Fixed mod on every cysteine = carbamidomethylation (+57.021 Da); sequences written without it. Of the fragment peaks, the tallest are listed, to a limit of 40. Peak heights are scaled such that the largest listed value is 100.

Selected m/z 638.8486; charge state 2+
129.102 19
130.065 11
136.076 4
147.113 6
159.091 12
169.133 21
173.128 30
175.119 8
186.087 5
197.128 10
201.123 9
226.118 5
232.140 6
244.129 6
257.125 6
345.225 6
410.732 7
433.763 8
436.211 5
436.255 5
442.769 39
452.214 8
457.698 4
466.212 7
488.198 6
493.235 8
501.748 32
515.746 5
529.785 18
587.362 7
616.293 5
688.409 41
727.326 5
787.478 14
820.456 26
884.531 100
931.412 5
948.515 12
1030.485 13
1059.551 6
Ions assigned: 147.11 is y1+, 436.26 is y4+, 820.46 is y8+, 410.73 is y8++, 948.52 is y10+, 201.12 is b2+, 1059.55 is b11+, 129.10 is y1-H2O+, 529.79 is y11-H2O++, 173.13 is a2+, 226.12 is int GAP, 257.13 is int QGA
Suggested sequence: TVQGAPTSVFAAK
Est. probability: 0.99
Could also be: none
PTMs: none | Error: +0.3 ppm | Matched intensity: 27% | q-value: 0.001 | Protein's organism: Phaffia rhodozyma | Order not shown by the fragments: T1-V2, G4-A5, P6-V9, F10-A11

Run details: Source species: Phaffia rhodozyma. Proteins were proteolysed with trypsin. Peptides were fragmented with HCD and the spectra were recorded on Q Exactive HF-X.